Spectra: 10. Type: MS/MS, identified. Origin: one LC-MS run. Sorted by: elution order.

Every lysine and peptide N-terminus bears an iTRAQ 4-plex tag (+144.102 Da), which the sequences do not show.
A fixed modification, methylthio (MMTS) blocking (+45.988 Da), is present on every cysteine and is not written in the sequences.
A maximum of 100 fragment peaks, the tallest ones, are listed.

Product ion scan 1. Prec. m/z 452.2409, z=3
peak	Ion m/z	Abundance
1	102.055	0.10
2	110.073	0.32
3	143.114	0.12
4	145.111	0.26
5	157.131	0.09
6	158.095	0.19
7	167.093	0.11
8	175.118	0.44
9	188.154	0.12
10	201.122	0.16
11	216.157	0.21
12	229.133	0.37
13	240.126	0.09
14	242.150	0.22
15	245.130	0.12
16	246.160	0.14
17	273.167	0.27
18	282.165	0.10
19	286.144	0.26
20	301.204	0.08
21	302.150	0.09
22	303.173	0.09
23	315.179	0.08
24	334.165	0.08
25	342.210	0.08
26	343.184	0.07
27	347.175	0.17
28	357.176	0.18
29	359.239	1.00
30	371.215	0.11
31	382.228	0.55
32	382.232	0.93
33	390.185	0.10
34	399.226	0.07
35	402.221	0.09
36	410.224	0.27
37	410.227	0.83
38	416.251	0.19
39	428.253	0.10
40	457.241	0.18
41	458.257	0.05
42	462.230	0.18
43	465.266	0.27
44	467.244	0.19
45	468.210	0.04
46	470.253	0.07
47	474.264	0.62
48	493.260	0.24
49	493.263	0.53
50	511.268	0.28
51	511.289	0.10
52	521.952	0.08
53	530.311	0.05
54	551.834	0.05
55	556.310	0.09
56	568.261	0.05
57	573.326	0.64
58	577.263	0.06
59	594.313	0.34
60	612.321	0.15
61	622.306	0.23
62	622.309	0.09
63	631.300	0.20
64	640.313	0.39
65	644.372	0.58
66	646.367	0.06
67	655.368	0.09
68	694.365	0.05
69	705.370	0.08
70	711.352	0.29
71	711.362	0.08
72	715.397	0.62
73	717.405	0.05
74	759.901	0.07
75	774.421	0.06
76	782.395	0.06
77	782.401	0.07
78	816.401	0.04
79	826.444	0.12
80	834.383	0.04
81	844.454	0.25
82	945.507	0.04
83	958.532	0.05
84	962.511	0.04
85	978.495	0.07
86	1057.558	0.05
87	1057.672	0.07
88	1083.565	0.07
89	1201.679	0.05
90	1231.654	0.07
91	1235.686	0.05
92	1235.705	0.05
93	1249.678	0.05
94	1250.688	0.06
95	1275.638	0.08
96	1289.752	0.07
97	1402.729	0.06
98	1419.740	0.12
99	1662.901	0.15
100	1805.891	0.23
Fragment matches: 175.118 y1 +R, 246.160 y2 +A, 359.239 y3 +L, 474.264 y4 +D, 573.326 y5 +V, 644.372 y6 +A, 715.397 y7 +A, 844.454 y8 +E, 945.507 y9 +T, 273.167 b2 +AG, 410.227 b3 +H, 511.268 b4 +T, 640.313 b5 +E, 711.352 b6 +A, 782.395 b7 +A, 158.095 y1-NH3, 229.133 y2-NH3, 342.210 y3-NH3, 457.241 y4-NH3, 556.310 y5-NH3, 826.444 y8-H2O, 493.263 b4-H2O, 622.306 b5-H2O, 347.175 b6-H2O^2, 188.154 a1, 382.232 a3, 612.321 a5, 242.150 int(AAV), 357.176 int(AAVD), 102.055 E immonium, 110.073 H immonium
Candidate: AGHTEAAVDLAR
Confidence in the match: 0.99
Intensity explained: 58%; Taxon: Acidithiobacillus ferrooxidans; Precursor neutral mass: 1353.701 Da

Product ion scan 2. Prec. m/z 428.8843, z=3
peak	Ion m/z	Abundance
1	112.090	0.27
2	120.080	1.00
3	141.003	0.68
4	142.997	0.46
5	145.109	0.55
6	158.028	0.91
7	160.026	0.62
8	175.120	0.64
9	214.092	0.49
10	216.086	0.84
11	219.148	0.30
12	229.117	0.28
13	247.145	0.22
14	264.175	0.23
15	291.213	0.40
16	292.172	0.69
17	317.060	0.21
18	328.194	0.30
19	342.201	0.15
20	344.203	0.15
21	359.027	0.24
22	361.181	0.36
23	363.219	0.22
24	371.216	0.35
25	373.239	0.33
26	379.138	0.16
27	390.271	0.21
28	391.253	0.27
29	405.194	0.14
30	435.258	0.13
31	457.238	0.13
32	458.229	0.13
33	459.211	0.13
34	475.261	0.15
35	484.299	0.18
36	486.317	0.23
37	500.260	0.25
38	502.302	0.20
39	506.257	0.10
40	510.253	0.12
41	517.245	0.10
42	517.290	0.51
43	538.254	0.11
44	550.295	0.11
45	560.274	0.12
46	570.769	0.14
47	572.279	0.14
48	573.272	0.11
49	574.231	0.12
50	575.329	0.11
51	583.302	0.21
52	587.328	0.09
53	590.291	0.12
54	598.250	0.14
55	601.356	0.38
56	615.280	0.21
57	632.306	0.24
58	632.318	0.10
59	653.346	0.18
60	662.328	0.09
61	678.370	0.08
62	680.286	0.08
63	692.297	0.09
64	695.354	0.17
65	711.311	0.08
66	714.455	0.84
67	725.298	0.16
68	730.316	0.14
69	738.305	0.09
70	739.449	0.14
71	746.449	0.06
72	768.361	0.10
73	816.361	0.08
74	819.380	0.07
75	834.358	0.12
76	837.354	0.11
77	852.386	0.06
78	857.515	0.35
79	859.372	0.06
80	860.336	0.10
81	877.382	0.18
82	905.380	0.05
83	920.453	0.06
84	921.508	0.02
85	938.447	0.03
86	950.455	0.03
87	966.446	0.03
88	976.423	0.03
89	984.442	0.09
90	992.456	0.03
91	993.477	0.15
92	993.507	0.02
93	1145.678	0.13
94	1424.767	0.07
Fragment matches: 175.120 y1 +R, 517.290 y4 +EGR, 632.306 y5 +D, 993.477 y8 +VFD, 292.172 b1 +F, 391.253 b2 +V, 653.346 b4 +FD, 768.361 b5 +D, 371.216 y3-NH3, 500.260 y4-NH3, 615.280 y5-NH3, 730.316 y6-NH3, 877.382 y7-NH3, 373.239 b2-H2O, 120.080 F immonium, 145.109 whole tag
Candidate: FVFDDEGRR
Confidence in the match: 0.99
Intensity explained: 28%; Taxon: Acidithiobacillus ferrooxidans; Precursor neutral mass: 1283.631 Da

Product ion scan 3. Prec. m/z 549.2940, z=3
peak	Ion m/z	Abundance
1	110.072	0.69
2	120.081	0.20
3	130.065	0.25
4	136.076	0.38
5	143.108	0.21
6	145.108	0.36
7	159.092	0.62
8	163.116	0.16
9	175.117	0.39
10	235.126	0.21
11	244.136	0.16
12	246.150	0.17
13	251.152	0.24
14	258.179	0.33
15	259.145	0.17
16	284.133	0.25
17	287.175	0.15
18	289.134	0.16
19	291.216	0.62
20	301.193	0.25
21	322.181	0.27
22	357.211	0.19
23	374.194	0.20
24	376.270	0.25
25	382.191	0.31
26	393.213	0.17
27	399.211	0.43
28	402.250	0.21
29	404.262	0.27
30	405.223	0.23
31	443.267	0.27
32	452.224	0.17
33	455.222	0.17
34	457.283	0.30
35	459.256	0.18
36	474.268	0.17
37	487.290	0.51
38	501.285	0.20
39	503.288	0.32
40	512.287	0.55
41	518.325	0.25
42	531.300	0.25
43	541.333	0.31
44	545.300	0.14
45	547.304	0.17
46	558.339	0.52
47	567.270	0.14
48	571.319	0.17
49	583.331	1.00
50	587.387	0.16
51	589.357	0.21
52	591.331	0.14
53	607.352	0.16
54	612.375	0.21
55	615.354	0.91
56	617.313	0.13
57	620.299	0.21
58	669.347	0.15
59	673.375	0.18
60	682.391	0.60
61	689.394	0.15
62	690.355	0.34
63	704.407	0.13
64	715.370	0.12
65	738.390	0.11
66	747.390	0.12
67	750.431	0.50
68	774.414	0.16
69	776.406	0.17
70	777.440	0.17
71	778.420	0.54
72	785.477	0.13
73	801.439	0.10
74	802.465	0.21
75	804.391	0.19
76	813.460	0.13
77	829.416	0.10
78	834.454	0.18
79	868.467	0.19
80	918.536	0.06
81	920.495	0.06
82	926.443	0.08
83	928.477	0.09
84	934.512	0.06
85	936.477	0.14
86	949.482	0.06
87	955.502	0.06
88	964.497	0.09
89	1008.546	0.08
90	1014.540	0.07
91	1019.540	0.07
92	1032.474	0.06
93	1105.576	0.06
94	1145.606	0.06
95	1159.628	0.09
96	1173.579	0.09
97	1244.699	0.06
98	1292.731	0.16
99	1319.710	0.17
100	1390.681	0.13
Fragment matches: 175.117 y1 +R, 399.211 y3 +HS, 512.287 y4 +L, 583.331 y5 +A, 682.391 y6 +V, 868.467 y7 +W, 487.290 b3 +LTQ, 558.339 b4 +A, 615.354 b5 +G, 778.420 b6 +Y, 964.497 b7 +W, 244.136 y2-H2O, 110.072 H immonium, 136.076 Y immonium, 159.092 W immonium, 145.108 whole tag
Candidate: LTQAGYWVALHSR
Confidence in the match: 0.99
Intensity explained: 35%; Taxon: Acidithiobacillus ferrooxidans; Precursor neutral mass: 1644.860 Da

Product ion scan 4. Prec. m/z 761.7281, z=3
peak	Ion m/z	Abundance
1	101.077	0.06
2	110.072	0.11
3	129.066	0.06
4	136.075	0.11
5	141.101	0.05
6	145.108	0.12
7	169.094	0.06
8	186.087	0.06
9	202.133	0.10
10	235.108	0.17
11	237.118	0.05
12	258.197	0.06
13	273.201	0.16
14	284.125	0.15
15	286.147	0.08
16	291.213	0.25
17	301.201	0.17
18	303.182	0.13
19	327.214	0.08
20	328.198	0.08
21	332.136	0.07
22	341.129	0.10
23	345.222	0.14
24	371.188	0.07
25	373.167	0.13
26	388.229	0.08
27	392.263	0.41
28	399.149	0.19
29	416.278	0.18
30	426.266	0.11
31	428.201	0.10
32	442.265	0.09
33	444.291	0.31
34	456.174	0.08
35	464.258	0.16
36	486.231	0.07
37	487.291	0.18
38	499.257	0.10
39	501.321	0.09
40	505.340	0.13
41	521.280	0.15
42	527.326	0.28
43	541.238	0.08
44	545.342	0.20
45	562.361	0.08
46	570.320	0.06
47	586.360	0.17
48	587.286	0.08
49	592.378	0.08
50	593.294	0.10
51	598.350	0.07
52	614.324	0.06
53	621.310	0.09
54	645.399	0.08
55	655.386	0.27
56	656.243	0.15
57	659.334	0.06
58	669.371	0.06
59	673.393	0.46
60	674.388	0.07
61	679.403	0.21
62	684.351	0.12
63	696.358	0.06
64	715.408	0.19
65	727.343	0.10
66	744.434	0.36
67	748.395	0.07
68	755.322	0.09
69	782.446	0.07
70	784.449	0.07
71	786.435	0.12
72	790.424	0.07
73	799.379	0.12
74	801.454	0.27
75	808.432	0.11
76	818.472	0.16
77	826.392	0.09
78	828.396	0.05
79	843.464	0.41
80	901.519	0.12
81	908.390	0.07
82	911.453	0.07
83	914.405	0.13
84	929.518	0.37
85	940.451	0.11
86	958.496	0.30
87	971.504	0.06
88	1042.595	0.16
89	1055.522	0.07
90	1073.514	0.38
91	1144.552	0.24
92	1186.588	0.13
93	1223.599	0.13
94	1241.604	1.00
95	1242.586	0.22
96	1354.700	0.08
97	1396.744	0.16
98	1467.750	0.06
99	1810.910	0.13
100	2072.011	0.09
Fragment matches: 303.182 y3 +AGR, 487.291 y5 +AI, 586.360 y6 +V, 715.408 y7 +E, 786.435 y8 +A, 843.464 y9 +G, 958.496 y10 +D, 1073.514 y11 +D, 1144.552 y12 +A, 1241.604 y13 +P, 621.310 y13^2, 1354.700 y14 +L, 258.197 b1 +L, 345.222 b2 +S, 444.291 b3 +V, 545.342 b4 +T, 673.393 b5 +Q, 744.434 b6 +A, 801.454 b7 +G, 929.518 b8 +Q, 1042.595 b9 +L, 286.147 y3-NH3, 1055.522 y11-H2O, 1223.599 y13-H2O, 911.453 y19-H2O^2, 327.214 b2-H2O, 527.326 b4-H2O, 655.386 b5-H2O, 645.399 a5, 901.519 a8, 129.066 int(AG), 141.101 int(PA-CO), 169.094 int(PA), 186.087 int(GQ), 371.188 int(AEVA), 399.149 int(PADD), 456.174 int(PADDG), 145.108 whole tag
Candidate: LSVTQAGQLPADDGAEVAIAGR
Confidence in the match: 0.99
Intensity explained: 52%; Taxon: Acidithiobacillus ferrooxidans; Precursor neutral mass: 2282.162 Da

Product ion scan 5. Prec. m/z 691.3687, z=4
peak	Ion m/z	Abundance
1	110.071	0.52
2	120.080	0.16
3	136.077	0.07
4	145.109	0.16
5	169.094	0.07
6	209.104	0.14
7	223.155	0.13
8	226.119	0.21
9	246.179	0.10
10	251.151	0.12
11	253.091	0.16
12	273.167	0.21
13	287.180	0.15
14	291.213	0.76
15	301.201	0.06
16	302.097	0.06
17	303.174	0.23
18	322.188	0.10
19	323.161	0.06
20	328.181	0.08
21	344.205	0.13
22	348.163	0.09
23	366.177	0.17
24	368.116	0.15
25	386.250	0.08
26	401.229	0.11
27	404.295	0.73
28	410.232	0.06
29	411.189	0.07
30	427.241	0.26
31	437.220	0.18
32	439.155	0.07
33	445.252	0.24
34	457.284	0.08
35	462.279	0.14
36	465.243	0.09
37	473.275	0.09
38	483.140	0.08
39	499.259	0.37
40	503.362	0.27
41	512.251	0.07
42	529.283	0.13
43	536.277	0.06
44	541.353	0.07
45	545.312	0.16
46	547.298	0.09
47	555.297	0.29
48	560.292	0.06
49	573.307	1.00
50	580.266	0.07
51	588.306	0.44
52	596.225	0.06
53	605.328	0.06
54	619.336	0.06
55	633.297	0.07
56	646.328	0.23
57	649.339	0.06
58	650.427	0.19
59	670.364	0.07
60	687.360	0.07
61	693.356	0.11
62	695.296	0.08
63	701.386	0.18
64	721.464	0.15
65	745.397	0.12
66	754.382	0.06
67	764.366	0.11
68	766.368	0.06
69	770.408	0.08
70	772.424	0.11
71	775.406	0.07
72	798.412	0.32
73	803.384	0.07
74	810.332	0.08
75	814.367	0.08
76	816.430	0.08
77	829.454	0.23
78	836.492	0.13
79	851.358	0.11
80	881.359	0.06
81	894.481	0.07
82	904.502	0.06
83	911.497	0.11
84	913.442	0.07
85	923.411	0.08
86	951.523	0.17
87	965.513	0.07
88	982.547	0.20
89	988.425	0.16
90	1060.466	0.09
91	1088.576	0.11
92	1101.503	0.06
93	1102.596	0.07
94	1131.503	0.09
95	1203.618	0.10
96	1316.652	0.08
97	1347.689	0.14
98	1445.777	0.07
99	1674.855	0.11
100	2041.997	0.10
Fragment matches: 291.213 y1 +K, 404.295 y2 +L, 503.362 y3 +V, 650.427 y4 +F, 721.464 y5 +A, 836.492 y6 +D, 951.523 y7 +D, 1088.576 y8 +H, 1203.618 y9 +D, 273.167 b1 +Q, 344.205 b2 +A, 445.252 b3 +T, 573.307 b4 +Q, 670.364 b5 +P, 798.412 b6 +Q, 911.497 b7 +I, 982.547 b8 +A, 560.292 b9^2 +H, 1347.689 b11 +ID, 1674.855 b14 +VLD, 2041.997 b17 +HDD, 410.232 y6-NH3^2, 536.277 y8-NH3^2, 427.241 b3-H2O, 555.297 b4-H2O, 894.481 b7-NH3, 965.513 b8-NH3, 1102.596 b9-NH3, 545.312 a4, 209.104 int(AH), 226.119 int(QP), 253.091 int(DH), 302.097 int(DDA), 328.181 int(IDV), 366.177 int(HID), 368.116 int(DHD), 439.155 int(HDDA), 465.243 int(HIDV), 483.140 int(DHDD), 547.298 int(PQIAH), 110.071 H immonium, 120.080 F immonium, 145.109 whole tag
Candidate: QATQPQIAHIDVLDHDDAFVLK
Confidence in the match: 0.99
Intensity explained: 58%; Taxon: Acidithiobacillus ferrooxidans; Precursor neutral mass: 2761.446 Da

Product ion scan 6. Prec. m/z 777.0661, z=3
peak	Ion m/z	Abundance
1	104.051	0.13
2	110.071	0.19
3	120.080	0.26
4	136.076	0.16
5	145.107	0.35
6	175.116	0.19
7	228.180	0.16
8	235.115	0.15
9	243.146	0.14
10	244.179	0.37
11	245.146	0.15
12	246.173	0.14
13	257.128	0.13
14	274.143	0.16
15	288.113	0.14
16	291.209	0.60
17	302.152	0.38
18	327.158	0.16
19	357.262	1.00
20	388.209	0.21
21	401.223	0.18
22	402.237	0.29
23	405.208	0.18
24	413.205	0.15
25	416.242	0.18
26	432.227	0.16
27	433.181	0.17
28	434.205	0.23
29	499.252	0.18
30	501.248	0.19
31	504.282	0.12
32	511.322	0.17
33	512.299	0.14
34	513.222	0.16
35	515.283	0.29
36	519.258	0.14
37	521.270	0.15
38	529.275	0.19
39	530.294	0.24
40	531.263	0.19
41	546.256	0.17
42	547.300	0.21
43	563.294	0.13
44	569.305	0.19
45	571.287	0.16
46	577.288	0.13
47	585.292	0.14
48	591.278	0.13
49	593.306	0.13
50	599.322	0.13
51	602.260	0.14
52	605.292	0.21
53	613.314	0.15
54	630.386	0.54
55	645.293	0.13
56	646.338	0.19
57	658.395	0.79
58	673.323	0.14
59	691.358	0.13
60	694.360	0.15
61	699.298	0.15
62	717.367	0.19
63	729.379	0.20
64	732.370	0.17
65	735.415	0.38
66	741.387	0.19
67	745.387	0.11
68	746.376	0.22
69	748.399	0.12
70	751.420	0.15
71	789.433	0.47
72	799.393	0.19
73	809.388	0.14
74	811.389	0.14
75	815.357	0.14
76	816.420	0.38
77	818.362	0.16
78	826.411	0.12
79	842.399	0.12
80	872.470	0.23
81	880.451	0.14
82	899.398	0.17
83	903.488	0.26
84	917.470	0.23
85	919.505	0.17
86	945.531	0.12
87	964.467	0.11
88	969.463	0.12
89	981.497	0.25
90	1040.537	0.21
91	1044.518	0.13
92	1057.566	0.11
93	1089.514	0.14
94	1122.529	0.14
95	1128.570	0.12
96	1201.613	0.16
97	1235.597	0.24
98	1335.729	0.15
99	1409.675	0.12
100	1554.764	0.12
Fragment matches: 291.209 y1 +K, 694.360 y4 +M(ox)QQ, 809.388 y5 +D, 405.208 y5^2, 981.497 y7 +TA, 244.179 b1 +V, 357.262 b2 +I, 658.395 b5 +PGF, 789.433 b6 +M, 402.237 y2-NH3, 530.294 y3-NH3, 745.387 y5-CH4SO, 917.470 y7-CH4SO, 964.467 y7-NH3, 1235.597 y11-CH4SO, 1409.675 y12-H2O, 104.051 M immonium, 120.080 F immonium, 145.107 whole tag
Candidate: VIPGFMIQGGGFTADM(ox)QQK
Confidence in the match: 0.90
Intensity explained: 30%; Precursor neutral mass: 2328.176 Da

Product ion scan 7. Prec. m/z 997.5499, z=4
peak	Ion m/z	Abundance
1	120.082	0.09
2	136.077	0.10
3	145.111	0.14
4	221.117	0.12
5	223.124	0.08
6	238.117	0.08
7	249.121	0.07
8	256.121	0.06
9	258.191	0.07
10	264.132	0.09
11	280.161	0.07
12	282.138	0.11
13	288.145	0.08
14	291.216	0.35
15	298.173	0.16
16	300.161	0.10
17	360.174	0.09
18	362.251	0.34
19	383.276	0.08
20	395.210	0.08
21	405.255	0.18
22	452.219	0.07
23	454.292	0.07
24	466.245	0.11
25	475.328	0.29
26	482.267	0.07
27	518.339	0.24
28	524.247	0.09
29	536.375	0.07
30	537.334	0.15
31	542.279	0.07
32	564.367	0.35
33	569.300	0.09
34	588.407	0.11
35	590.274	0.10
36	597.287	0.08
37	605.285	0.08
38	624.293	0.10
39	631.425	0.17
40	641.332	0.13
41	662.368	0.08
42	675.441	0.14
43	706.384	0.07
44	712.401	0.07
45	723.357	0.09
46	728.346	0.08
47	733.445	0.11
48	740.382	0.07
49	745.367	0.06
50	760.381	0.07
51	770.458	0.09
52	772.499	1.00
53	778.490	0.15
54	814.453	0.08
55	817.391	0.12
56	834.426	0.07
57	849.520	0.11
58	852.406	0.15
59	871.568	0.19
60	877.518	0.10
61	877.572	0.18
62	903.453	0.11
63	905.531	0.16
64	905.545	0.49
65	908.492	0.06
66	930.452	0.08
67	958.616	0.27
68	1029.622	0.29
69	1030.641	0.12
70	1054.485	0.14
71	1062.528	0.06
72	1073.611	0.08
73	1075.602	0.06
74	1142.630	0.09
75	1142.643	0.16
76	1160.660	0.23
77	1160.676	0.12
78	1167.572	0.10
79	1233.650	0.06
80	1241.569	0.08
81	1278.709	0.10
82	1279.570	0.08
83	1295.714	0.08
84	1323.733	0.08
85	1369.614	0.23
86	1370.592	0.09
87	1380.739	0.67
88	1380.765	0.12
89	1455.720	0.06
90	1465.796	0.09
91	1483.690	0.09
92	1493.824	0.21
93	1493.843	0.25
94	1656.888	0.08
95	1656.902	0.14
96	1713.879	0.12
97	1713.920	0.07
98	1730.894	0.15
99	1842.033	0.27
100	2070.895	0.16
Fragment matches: 291.216 y1 +K, 362.251 y2 +A, 475.328 y3 +I, 675.441 y5 +SI, 772.499 y6 +P, 871.568 y7 +V, 958.616 y8 +S, 1029.622 y9 +A, 1073.611 y19^2, 564.367 b2 +FK, 905.545 b5 +PPF, 1160.676 b8 +PAS, 1323.733 b9 +Y, 662.368 b9^2, 1380.765 b10 +G, 1493.843 b11 +L, 1656.902 b12 +Y, 1713.920 b13 +G, 1656.888 b28^2, 1295.714 y23-NH3^2, 1142.643 b8-H2O, 536.375 a2, 298.173 int(PSI), 120.082 F immonium, 136.077 Y immonium, 145.111 whole tag
Candidate: FKPPFPASYGLYGQPTTINNVETFASVPSIIAK
Confidence in the match: 0.99
Intensity explained: 40%; Taxon: Acidithiobacillus ferrooxidans; Precursor neutral mass: 3986.170 Da

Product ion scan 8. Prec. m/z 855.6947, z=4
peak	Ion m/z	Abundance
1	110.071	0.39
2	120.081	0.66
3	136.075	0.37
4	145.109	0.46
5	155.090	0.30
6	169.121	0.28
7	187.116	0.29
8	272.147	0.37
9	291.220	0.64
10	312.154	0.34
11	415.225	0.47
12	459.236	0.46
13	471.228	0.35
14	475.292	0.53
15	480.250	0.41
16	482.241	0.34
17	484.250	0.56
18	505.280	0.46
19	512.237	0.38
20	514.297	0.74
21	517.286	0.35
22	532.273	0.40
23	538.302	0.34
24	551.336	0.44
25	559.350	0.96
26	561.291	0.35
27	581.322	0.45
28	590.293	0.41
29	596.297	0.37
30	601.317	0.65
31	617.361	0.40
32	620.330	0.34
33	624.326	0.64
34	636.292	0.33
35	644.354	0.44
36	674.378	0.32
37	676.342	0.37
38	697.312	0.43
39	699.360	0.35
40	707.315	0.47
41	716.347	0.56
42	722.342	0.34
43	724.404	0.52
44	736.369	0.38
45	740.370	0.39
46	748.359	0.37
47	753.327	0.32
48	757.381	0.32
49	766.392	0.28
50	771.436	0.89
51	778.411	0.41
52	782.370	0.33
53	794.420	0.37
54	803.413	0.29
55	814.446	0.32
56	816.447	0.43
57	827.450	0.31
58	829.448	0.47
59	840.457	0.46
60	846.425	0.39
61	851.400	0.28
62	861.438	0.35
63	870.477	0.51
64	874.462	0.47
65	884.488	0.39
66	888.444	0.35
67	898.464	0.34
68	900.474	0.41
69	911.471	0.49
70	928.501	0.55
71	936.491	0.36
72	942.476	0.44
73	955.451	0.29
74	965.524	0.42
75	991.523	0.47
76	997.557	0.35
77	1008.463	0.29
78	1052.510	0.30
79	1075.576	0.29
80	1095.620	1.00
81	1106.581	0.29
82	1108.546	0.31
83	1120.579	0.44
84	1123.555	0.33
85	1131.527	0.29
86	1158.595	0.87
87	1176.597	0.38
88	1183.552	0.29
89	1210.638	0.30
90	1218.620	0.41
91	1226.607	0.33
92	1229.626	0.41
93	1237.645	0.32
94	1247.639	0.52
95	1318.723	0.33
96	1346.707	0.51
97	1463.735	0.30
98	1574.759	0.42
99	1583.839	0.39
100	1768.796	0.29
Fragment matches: 559.350 y5, 674.378 y6 +D, 771.436 y7 +P, 1095.620 y10 +PQV, 1210.638 y11 +D, 601.317 b5, 716.347 b6 +D, 415.225 b7^2 +L, 928.501 b8 +V, 1075.576 b9 +F, 1176.597 b10 +T, 1247.639 b11 +A, 624.326 b11^2, 1346.707 b12 +V, 1237.645 y22-H2O^2, 911.471 b8-NH3, 1158.595 b10-H2O, 1229.626 b11-H2O, 1318.723 a12, 312.154 int(VPD), 120.081 F immonium, 136.075 Y immonium, 145.109 whole tag
Candidate: GGRGEDLVFTAVVEVYPEFDPQVPDATVIR
Confidence in the match: 0.90
Intensity explained: 29%; Taxon: Acidithiobacillus ferrooxidans; Precursor neutral mass: 3418.750 Da

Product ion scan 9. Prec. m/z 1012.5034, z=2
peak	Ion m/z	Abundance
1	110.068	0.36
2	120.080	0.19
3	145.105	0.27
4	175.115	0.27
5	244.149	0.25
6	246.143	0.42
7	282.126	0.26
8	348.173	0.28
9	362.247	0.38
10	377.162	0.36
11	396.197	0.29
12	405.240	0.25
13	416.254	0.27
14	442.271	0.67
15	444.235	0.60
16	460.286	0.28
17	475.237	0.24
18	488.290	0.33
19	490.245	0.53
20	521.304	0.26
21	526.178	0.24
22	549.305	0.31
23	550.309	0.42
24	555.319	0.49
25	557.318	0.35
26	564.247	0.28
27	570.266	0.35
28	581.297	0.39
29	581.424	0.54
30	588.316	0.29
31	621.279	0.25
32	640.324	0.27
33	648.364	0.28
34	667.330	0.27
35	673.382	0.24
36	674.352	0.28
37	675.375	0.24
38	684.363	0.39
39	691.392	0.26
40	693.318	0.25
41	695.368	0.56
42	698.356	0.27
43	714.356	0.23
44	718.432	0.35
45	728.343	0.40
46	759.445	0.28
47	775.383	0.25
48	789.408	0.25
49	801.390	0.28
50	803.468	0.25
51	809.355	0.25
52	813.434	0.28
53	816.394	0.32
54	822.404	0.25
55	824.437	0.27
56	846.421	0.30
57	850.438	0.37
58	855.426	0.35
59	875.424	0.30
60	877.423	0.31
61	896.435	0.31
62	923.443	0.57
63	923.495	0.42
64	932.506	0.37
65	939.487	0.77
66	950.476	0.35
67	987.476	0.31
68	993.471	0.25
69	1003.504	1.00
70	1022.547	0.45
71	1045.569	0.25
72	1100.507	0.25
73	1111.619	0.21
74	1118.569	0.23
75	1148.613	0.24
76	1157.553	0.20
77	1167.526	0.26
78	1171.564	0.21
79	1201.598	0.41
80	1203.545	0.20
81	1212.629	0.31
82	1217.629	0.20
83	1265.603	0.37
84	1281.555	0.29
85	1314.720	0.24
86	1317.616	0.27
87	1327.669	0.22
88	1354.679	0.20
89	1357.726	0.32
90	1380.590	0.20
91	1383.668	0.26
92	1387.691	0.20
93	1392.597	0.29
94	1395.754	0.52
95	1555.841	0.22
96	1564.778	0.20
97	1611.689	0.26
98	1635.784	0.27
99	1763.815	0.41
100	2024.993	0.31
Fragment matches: 1003.504 y8, 1265.603 y10 +FD, 460.286 b3 +TLT, 759.445 b6 +IAD, 1118.569 b9 +FDP, 1100.507 y9-H2O, 1201.598 y10-CH4SO, 442.271 b3-H2O, 120.080 F immonium
Candidate: TLTIADFDPVLWDAM(ox)R
Confidence in the match: 0.90
Intensity explained: 11%; Taxon: Acidithiobacillus ferrooxidans; Precursor neutral mass: 2022.992 Da

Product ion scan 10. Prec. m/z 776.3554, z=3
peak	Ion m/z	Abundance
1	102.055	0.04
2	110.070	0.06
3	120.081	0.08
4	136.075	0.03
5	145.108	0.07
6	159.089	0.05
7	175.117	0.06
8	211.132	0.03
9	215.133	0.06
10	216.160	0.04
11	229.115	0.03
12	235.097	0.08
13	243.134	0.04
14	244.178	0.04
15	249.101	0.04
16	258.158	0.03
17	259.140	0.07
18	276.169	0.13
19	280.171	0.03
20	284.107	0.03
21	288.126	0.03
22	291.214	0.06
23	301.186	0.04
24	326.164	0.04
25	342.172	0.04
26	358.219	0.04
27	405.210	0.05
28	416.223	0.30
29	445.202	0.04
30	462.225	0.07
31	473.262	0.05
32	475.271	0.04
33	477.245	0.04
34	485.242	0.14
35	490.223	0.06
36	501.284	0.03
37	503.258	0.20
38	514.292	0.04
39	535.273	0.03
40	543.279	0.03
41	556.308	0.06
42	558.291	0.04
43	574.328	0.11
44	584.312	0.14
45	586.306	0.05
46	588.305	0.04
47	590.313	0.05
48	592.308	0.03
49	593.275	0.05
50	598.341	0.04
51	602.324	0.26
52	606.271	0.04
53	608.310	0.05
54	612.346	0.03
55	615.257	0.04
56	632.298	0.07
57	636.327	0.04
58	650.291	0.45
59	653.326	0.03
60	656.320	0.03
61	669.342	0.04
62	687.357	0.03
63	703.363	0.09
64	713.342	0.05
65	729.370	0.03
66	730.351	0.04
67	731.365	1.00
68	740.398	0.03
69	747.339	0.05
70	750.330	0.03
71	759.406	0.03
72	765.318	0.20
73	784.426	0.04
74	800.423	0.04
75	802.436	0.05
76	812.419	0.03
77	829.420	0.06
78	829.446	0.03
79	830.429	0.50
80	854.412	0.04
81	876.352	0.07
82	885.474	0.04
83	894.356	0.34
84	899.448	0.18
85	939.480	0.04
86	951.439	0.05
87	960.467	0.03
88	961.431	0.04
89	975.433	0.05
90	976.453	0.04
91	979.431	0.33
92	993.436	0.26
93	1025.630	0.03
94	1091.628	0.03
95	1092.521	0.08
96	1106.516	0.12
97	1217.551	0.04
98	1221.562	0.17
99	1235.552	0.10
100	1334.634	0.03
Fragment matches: 175.117 y1 +R, 276.169 y2 +T, 405.210 y3 +E, 462.225 y4 +G, 593.275 y5 +M, 650.291 y6 +G, 765.318 y7 +D, 894.356 y8 +E, 993.436 y9 +V, 1106.516 y10 +L, 1235.552 y11 +E, 244.178 b1 +V, 416.223 b3 +GD, 503.258 b4 +S, 602.324 b5 +V, 731.365 b6 +E, 830.429 b7 +V, 979.431 b8 +C, 1092.521 b9 +L, 1221.562 b10 +E, 1334.634 b11 +L, 258.158 y2-H2O, 259.140 y2-NH3, 445.202 y4-NH3, 876.352 y8-H2O, 975.433 y9-H2O, 1217.551 y11-H2O, 485.242 b4-H2O, 584.312 b5-H2O, 812.419 b7-H2O, 961.431 b8-H2O, 574.328 a5, 802.436 a7, 951.439 a8, 229.115 int(VE), 243.134 int(LE), 102.055 E immonium, 145.108 whole tag
Candidate: VGDSVEVCLELVEDGMGETR
Confidence in the match: 0.99
Intensity explained: 68%; Precursor neutral mass: 2326.044 Da

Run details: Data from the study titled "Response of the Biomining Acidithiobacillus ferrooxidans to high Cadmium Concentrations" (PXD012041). Sampled organism(s): Acidithiobacillus ferrooxidans ATCC 53993. Cells washed, sonicated; proteins precipitated, reduced (TCEP), alkylated (MMTS), trypsin-digested, iTRAQ 4-plex labelled (114 control, 115 adapted 100 mM CdSO4, 116 75 mM CdSO4 shock), pooled; nanoLC C18 250 min gradient, TripleTOF 5600 IDA. Conditions of this sample: strain: ATCC 53993; material: cells; itraq mix: control (114), adapted to 100 mM CdSO4 (115), 60 min shock in 75 mM CdSO4 (116). Peptides were generated by digestion with trypsin. Instrument = TripleTOF 5600.